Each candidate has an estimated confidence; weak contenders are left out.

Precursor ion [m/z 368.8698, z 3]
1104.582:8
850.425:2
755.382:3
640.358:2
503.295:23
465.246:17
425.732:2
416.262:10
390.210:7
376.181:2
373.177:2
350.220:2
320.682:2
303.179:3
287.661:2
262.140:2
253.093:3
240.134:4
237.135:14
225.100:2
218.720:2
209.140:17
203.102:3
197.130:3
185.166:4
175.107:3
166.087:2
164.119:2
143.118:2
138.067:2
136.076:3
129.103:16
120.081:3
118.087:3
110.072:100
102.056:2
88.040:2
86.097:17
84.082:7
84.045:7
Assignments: [(416.262, "y4"), (503.295, "y5"), (640.358, "y6"), (320.682, "y6++"), (755.382, "y7"), (237.135, "b2"), (350.220, "b3"), (465.246, "b4"), (425.732, "y8-H2O++"), (209.140, "a2"), (225.100, "HS internal"), (253.093, "DH internal"), (86.097, "L/I immonium"), (88.040, "D immonium"), (110.072, "H immonium")]
First choice: HVIDHSGARL
Probability: 99%
Alternatives: nothing close
PTMs: none
Chemical formula: C47H77N17O14
Calculated mass: 1103.5836 Da
Error: +3.6 ppm
Matched intensity: 69%
Bond coverage: 5 of 9
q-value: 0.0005
Source protein: Tubulin-folding cofactor B (TBCB, Q99426)
Residues: 86-95
Species: Homo sapiens
Observed mass: 1103.588 Da
Order not shown by the fragments: H1-V2, G7-L10

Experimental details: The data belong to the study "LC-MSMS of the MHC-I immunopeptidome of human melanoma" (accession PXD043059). Taxonomy: Homo sapiens. The sample: extract: MHC class I immunoprecipitated peptides. Protease digestion: not performed. Mass spectrometer used: orbitrap.